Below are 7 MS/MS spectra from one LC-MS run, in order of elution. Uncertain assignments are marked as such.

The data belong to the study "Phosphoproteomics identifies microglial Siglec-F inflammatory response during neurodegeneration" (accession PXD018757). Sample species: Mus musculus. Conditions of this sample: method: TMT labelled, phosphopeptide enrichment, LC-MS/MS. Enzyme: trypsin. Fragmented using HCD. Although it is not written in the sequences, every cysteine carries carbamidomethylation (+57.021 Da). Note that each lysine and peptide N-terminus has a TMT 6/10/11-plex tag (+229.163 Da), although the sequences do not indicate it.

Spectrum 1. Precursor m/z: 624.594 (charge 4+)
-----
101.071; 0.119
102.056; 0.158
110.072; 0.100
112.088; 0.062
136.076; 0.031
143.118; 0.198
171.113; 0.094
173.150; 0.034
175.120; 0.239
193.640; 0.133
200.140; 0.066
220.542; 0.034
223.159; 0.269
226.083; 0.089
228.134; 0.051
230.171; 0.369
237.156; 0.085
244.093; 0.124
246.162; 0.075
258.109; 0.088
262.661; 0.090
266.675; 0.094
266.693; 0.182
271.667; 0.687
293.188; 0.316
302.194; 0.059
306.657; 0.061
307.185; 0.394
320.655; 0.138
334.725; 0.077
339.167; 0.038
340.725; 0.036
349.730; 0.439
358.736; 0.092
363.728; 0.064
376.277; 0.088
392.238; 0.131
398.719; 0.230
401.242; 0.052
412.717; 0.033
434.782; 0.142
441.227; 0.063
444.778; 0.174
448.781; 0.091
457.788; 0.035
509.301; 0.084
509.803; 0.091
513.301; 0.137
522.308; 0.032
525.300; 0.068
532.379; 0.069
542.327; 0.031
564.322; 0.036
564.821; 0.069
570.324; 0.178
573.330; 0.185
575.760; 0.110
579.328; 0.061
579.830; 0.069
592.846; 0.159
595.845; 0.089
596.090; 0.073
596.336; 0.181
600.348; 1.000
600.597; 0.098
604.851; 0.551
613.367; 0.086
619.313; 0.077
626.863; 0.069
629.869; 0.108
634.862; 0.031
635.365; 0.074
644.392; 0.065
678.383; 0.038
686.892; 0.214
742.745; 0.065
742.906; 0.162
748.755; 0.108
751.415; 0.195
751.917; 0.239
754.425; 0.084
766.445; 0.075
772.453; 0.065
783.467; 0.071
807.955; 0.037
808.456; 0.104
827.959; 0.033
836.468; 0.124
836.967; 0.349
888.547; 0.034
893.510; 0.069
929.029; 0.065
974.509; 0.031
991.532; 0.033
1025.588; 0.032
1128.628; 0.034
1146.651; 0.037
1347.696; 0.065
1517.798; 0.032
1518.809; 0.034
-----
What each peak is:
175.120 y1
532.379 y2
266.693 y2^2+
888.547 y5
444.778 y5^2+
509.301 y6^2+
573.330 y7^2+
629.869 y8^2+
686.892 y9^2+
751.415 y10^2+
807.955 y11^2+
836.468 y12^2+
193.640 b1^2+
237.156 b2^2+
320.655 b3^2+
412.717 b5^2+
441.227 b6^2+
619.313 b9^2+
644.392 y3-NH3
772.453 y4-NH3
1128.628 y7-NH3
564.322 y7-H2O^2+
564.821 y7-NH3^2+
678.383 y9-NH3^2+
742.906 y10-NH3^2+
827.959 y12-NH3^2+
542.327 b3-H3PO4
271.667 b3-H3PO4^2+
613.367 b4-H3PO4
307.185 b4-H3PO4^2+
363.728 b5-H3PO4^2+
783.467 b6-H3PO4
392.238 b6-H3PO4^2+
448.781 b7-H3PO4^2+
513.301 b8-H3PO4^2+
570.324 b9-H3PO4^2+
626.863 b10-H3PO4^2+
101.071 immonium Q
102.056 immonium E
112.088 immonium R-NH3
230.171 cleaved tag
509.803 y6^2+ iso1
751.917 y10^2+ iso1
Candidate: RSS(ph)AIGIENIQEVQEKR
Match confidence: very likely

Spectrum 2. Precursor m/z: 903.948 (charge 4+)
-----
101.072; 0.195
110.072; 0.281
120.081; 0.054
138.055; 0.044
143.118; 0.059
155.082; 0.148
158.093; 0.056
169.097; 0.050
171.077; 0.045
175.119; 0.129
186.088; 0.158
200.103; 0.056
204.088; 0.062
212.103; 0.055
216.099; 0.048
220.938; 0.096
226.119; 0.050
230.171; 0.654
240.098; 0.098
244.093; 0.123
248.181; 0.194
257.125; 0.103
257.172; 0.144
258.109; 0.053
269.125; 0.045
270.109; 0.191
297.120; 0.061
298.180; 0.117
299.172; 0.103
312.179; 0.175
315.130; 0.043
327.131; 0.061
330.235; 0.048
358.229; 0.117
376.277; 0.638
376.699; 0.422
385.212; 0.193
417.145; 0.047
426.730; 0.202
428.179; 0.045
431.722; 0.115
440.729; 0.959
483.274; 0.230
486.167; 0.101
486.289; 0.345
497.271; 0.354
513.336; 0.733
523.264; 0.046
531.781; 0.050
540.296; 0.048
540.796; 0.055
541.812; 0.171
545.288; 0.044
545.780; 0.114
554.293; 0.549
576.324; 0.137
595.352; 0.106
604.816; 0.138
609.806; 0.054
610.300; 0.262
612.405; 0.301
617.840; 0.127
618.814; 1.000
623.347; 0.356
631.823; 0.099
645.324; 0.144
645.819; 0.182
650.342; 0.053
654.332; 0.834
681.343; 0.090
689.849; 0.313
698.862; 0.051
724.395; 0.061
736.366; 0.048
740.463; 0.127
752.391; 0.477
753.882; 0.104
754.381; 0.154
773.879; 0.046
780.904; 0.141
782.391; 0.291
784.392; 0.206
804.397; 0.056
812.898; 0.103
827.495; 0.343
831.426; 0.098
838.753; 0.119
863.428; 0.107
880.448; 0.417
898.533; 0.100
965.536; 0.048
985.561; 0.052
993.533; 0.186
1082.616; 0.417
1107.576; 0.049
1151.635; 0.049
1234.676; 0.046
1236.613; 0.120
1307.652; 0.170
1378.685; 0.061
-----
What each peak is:
376.277 y1
513.336 y2
257.172 y2^2+
612.405 y3
740.463 y4
827.495 y5
898.533 y6
985.561 y7
1082.616 y8
541.812 y8^2+
358.229 b1
486.289 b2
623.347 b3
312.179 b3^2+
752.391 b4
376.699 b4^2+
880.448 b5
440.729 b5^2+
993.533 b6
497.271 b6^2+
1107.576 b7
554.293 b7^2+
1236.613 b8
618.814 b8^2+
1307.652 b9
654.332 b9^2+
1378.685 b10
689.849 b10^2+
753.882 b11^2+
782.391 b12^2+
1151.635 y9-H3PO4
576.324 y9-H3PO4^2+
784.392 y13-H3PO4^2+
812.898 y14-H3PO4^2+
863.428 b5-NH3
431.722 b5-H2O^2+
545.288 b7-H2O^2+
545.780 b7-NH3^2+
609.806 b8-H2O^2+
610.300 b8-NH3^2+
645.324 b9-H2O^2+
645.819 b9-NH3^2+
681.343 b10-NH3^2+
773.879 b12-NH3^2+
330.235 a1
595.352 a3
724.395 a4
965.536 a6
155.082 internal-GP
158.093 internal-QG-CO
186.088 internal-QG
200.103 internal-AQ
212.103 internal-GPG
216.099 internal-SQ
240.098 internal-EQ-H2O
244.093 internal-NE
257.125 internal-AQG
258.109 internal-EQ
270.109 internal-PGD
297.120 internal-NEA-H2O
299.172 internal-QGI
315.130 internal-NEA
327.131 internal-GPGD
417.145 internal-PGDM(ox)
101.072 immonium Q
110.072 immonium H
230.171 cleaved tag
754.381 b11^2+ iso1
Candidate: QQHEQLNEAAQGILTGPGDM(ox)S(ph)PSASQVHK
Match confidence: near certain

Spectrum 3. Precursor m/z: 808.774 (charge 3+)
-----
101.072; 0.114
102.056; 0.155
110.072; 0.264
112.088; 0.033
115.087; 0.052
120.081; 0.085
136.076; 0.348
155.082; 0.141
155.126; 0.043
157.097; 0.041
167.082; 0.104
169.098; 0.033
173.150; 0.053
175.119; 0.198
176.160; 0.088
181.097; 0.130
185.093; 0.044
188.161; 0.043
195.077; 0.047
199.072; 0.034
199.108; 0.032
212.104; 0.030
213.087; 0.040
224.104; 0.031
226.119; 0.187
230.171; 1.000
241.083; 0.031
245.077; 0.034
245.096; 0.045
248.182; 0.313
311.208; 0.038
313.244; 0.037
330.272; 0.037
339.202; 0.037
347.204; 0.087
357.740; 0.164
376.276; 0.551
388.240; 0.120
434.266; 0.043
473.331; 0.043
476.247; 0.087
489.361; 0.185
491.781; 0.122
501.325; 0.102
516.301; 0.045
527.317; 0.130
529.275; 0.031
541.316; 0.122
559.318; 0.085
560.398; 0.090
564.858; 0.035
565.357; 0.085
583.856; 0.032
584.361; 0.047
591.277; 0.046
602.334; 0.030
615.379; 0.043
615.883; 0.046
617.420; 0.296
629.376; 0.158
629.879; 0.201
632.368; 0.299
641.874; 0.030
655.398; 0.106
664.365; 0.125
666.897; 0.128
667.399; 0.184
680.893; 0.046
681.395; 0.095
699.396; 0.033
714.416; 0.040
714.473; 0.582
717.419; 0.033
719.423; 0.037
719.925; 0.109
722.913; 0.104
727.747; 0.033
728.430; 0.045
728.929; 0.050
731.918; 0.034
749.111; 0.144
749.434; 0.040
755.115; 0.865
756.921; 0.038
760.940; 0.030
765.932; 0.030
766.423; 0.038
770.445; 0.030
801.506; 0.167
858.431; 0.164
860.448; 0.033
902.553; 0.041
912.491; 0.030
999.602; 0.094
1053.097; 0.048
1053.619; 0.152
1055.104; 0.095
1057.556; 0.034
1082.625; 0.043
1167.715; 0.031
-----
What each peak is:
376.276 y1
489.361 y2
560.398 y3
617.420 y4
714.473 y5
357.740 y5^2+
801.506 y6
902.553 y7
999.602 y8
664.365 b10-H3PO4^2+
226.119 internal-PGA
339.202 internal-PGAL
102.056 immonium E
112.088 immonium R-NH3
230.171 cleaved tag
Candidate: M(ox)ERPSISVIS(ph)PTSPGALK
Match confidence: likely
Other contenders: M(ox)ERPSIS(ph)VISPTSPGALK - long shot

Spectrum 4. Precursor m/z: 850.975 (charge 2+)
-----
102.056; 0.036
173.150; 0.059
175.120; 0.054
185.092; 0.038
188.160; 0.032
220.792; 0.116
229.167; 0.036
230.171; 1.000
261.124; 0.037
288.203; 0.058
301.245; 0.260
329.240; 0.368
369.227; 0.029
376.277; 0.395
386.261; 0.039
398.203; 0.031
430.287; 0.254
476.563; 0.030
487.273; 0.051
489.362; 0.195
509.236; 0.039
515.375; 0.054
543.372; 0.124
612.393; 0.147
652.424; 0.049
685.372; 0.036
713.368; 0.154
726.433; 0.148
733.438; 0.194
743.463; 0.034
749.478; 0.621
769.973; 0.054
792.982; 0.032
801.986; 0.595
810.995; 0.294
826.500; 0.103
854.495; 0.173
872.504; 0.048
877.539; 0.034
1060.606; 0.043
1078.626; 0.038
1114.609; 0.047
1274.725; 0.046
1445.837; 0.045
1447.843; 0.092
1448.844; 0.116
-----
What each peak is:
376.277 y1
489.362 y2
652.424 y3
749.478 y4
877.539 y5
329.240 b1
430.287 b2
543.372 b3
1060.606 y7-H3PO4
1274.725 y9-H3PO4
612.393 b4-H3PO4
726.433 b5-H3PO4
854.495 b6-H3PO4
1114.609 b8-H3PO4
301.245 a1
515.375 a3
801.986 precursor-H3PO4^2+
261.124 internal-PY
230.171 cleaved tag
Candidate: VTLS(ph)NQPYIK
Match confidence: near certain

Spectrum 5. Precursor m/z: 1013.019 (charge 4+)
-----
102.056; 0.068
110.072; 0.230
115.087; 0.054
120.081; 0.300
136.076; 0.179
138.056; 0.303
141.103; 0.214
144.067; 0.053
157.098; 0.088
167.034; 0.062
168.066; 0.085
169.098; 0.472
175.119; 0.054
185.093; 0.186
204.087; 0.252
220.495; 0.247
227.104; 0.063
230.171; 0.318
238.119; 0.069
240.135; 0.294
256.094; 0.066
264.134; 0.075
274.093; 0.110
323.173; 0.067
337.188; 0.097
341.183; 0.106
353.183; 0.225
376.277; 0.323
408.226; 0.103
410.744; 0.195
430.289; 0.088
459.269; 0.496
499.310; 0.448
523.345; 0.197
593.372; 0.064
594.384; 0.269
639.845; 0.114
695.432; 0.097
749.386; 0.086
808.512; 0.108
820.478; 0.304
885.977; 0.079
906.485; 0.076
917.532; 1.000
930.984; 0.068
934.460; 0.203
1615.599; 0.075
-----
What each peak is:
376.277 y1
523.345 y2
594.384 y3
820.478 y5
410.744 y5^2+
917.532 y6
459.269 y6^2+
430.289 b2
906.485 b6
749.386 b13^2+
934.460 b17^2+
499.310 b3-H3PO4
695.432 b5-H3PO4
808.512 b6-H3PO4
141.103 internal-PA-CO
157.098 internal-PS-CO
169.098 internal-PA
185.093 internal-PS
227.104 internal-PE
240.135 internal-PAA
337.188 internal-PAPA
341.183 internal-PAAT
353.183 internal-PAPS
408.226 internal-PAPAA
102.056 immonium E
110.072 immonium H
120.081 immonium F
230.171 cleaved tag
Candidate: SLS(ph)PVLPAAHGSAPASDPCFPAPSPAPAATPPEAFK
Match confidence: very likely

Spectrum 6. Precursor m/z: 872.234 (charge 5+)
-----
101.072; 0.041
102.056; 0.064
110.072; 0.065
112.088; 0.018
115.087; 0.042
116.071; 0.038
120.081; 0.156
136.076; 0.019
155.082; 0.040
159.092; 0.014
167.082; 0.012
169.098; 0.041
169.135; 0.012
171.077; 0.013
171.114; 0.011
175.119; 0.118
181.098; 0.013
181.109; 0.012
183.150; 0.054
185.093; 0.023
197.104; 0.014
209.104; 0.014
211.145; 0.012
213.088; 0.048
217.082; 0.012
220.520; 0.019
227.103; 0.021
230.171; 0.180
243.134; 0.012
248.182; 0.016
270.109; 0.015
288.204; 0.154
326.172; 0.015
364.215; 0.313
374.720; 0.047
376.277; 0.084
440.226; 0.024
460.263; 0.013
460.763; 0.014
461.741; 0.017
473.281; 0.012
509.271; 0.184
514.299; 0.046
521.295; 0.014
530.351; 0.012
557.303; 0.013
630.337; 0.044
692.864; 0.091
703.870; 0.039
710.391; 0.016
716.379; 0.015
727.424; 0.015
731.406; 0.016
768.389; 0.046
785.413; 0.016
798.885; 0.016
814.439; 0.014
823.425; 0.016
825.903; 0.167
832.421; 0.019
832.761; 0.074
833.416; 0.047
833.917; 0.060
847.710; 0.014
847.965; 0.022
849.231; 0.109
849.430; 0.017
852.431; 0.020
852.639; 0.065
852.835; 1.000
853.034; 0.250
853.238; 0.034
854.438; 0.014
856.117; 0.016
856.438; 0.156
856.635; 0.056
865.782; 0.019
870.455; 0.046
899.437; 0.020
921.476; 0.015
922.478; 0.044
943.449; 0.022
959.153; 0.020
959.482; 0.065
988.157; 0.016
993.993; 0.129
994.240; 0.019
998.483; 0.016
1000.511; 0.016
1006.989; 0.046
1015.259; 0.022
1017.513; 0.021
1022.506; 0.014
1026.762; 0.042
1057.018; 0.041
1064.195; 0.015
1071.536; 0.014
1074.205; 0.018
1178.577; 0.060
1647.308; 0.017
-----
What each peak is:
175.119 y1
288.204 y2
514.299 y4
727.424 y6
364.215 y6^2+
692.864 y13^2+
521.295 b3
374.720 b5^2+
509.271 b8^2+
630.337 b10^2+
703.870 b11^2+
768.389 b12^2+
825.903 b13^2+
899.437 b14^2+
1006.989 b16^2+
832.421 b20^3+
710.391 y6-NH3
922.478 y8-NH3
461.741 y8-NH3^2+
833.416 y16-H3PO4^2+
731.406 b5-NH3
1000.511 b8-NH3
557.303 b9-NH3^2+
852.639 precursor-H3PO4^5+
270.109 internal-PGD
440.226 internal-GRPE
101.072 immonium Q
102.056 immonium E
112.088 immonium R-NH3
120.081 immonium F
230.171 cleaved tag
833.917 y16-H3PO4^2+ iso1
Candidate: SGFARPGDLEFEDFSQVINRVPS(ph)DSSLGTPDGRPELR
Match confidence: likely
Other contenders: SGFARPGDLEFEDFSQVINRVPSDSSLGT(ph)PDGRPELR - long shot

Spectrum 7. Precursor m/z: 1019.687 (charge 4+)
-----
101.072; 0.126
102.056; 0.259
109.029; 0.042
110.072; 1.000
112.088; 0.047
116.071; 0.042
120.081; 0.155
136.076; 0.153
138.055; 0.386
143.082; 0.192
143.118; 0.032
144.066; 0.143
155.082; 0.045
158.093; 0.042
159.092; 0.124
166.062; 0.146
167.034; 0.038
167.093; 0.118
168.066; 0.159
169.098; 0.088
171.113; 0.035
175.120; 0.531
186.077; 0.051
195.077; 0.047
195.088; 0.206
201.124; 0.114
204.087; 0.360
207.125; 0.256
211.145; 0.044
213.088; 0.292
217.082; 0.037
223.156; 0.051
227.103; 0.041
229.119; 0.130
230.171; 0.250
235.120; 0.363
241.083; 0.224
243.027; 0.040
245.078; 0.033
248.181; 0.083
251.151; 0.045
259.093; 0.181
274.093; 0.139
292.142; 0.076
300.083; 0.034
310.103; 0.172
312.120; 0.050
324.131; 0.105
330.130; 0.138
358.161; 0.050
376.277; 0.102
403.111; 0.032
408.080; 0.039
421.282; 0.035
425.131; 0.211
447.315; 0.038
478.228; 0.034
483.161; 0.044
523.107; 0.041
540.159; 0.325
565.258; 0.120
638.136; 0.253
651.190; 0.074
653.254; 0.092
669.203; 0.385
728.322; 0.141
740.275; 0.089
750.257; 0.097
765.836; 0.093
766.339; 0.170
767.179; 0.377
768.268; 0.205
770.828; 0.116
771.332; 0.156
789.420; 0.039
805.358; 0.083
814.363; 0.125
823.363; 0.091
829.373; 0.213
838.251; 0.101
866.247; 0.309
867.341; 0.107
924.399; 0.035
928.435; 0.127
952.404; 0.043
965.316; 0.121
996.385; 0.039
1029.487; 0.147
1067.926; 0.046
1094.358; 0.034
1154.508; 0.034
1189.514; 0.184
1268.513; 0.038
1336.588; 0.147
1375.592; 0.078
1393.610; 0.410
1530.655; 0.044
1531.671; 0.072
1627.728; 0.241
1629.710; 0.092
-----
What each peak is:
175.120 y1
478.228 y4
565.258 y5
728.322 y6
829.373 y7
928.435 y8
1029.487 y9
1189.514 y10
1336.588 y11
1393.610 y12
1530.655 y13
765.836 y13^2+
1627.728 y14
814.363 y14^2+
158.093 y1-NH3
1375.592 y12-H2O
805.358 y14-H2O^2+
292.142 internal-PHG
312.120 internal-EEA-H2O
324.131 internal-EGH
330.130 internal-EEA
358.161 internal-VEE
403.111 internal-DDDG
102.056 immonium E
110.072 immonium H
112.088 immonium R-NH3
120.081 immonium F
136.076 immonium Y
230.171 cleaved tag
766.339 y13^2+ iso1
1531.671 y13 iso1
Candidate: DS(ph)DDEVVEEAVEGHLDDDGLPHGFCTVTYSSTDR
Match confidence: very likely